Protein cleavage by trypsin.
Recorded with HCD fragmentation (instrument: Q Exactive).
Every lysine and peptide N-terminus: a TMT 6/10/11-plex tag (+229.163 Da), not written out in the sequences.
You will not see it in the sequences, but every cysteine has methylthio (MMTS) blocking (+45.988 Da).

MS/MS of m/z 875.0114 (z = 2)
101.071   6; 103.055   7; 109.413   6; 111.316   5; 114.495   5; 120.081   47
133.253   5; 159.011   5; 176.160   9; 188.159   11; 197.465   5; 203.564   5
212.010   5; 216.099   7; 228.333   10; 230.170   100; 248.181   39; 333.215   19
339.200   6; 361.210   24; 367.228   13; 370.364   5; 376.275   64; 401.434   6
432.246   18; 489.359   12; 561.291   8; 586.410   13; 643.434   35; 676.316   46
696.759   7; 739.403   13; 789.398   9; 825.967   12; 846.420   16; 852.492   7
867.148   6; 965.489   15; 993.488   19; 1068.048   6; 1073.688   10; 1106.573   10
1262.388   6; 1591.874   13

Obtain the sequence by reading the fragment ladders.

The precursor ion at m/z 875.0114 carries charge 2+, so its neutral mass is 1748.008 Da.

The y series goes from the C-terminus, and its starting value is water plus a proton (19.018):
y1 376.275: +357.257 = K(+229.16)
y2 489.359: +113.084 = L/I
y3 586.410: +97.051 = P
y4 643.434: +57.024 = G
y(n) 1073.688: +430.254 = a gap (residues unknown)
Whole peptide (MH+) minus the last y ion: 675.33 = a gap (residues unknown)

b ladder from the N-terminus, baseline proton = 1.007:
b1 361.210: +360.203 = M with the terminal +229.16
b2 432.246: +71.036 = A
b3 561.291: +129.045 = E
b4 676.316: +115.025 = tentatively D
b5 789.398: +113.082 = L/I
b6 846.420: +57.022 = G
b7 993.488: +147.068 = F
b8 1106.573: +113.085 = L/I

That gives MAE<115.025>LGFLGPLK; these steps do not settle the rest. I and L are not distinguished.

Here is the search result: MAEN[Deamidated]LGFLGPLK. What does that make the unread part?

115.025: N[Deamidated], 115.027 by calculation
The peptide's calculated mass is 1747.995 Da.

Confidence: 0.90
Peak annotations:
y1 376.275
y2 489.359
y3 586.410
y4 643.434
y8 1073.688
b1 361.210
b2 432.246
b3 561.291
b4 676.316
b5 789.398
b6 846.420
b7 993.488
b8 1106.573
a1 333.215
a7 965.489
imm. F 120.081
whole tag 230.170